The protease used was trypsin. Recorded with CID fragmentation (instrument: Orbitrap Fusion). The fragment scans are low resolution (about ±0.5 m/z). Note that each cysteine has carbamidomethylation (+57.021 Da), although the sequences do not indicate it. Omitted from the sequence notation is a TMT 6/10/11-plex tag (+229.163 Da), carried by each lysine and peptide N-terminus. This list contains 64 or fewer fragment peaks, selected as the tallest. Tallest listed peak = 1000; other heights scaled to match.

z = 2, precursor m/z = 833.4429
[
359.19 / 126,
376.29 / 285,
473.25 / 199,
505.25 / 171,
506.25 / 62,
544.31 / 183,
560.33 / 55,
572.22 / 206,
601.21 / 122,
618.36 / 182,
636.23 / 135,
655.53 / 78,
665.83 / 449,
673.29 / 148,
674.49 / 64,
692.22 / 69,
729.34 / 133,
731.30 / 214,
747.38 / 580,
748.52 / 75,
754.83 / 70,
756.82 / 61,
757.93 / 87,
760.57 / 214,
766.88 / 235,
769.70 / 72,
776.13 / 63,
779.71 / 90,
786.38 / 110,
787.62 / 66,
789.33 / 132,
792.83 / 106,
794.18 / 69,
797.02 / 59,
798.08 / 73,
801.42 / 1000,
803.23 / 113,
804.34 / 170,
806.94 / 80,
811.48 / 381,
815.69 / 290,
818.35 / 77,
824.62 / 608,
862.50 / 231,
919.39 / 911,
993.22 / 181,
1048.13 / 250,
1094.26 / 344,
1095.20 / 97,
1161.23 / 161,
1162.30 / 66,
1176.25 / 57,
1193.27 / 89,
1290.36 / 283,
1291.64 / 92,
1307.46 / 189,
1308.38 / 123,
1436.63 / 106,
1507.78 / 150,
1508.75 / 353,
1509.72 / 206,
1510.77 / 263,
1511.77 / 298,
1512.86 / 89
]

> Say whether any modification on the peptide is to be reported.
No, there is none to report.

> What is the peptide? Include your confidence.
ENVTMDEIEK - 99%

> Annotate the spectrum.
376.29 = y1 | 505.25 = y2 | 618.36 = y3 | 747.38 = y4 | 862.50 = y5 | 993.22 = y6 | 1094.26 = y7 | 1307.46 = y9 | 359.19 = b1 | 473.25 = b2 | 572.22 = b3 | 673.29 = b4 | 804.34 = b5 | 919.39 = b6 | 1290.36 = b9 | 601.21 = y3-NH3 | 729.34 = y4-H2O | 655.53 = b4-H2O | 786.38 = b5-H2O | 544.31 = a3 | 824.62 = prec-H2O++ | 506.25 = y2 M+1 | 748.52 = y4 M+1 | 1095.20 = y7 M+1 | 1308.38 = y9 M+1

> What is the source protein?
ATP-dependent translocase ABCB1 (ABCB1, P08183), residues 493 to 502.

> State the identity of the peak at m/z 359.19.
m/z 359.19 is labelled b1, which refers to the first residue (E), charge 1+.